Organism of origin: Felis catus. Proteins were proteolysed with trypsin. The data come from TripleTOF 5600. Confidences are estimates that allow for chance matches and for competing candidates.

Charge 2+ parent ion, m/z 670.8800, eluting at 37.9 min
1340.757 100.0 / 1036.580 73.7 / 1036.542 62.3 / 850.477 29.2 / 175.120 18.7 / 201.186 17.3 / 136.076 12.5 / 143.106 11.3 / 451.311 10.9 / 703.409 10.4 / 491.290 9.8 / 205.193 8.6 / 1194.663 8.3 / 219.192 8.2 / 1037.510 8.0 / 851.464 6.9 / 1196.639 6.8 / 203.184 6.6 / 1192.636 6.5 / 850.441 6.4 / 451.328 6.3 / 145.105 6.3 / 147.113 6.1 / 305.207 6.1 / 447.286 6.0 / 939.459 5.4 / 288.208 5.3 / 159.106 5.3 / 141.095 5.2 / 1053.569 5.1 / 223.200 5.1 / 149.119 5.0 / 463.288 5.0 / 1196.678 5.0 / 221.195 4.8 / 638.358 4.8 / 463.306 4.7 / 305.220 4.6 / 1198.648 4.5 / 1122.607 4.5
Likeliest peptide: (+304.21)-WFTSQVIR
Chance of being right: 98%
Molecular formula: C56[13C]7H97N16[15N]O15
Mass error: -7.5 ppm
Cleavages seen: 4 of 7
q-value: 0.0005
Protein's organism: Felis catus
Precursor neutral mass: 1339.745 Da
Order taken from the database: T3-V6
Ions assigned:
- y1, 175.120
- y2, 288.208
- a1, 463.288
- b1, 491.290
- b2, 638.358
- y6, 703.409
- y7, 850.477
- b6-NH3, 1036.542
- b6, 1053.569
- prec, 1340.757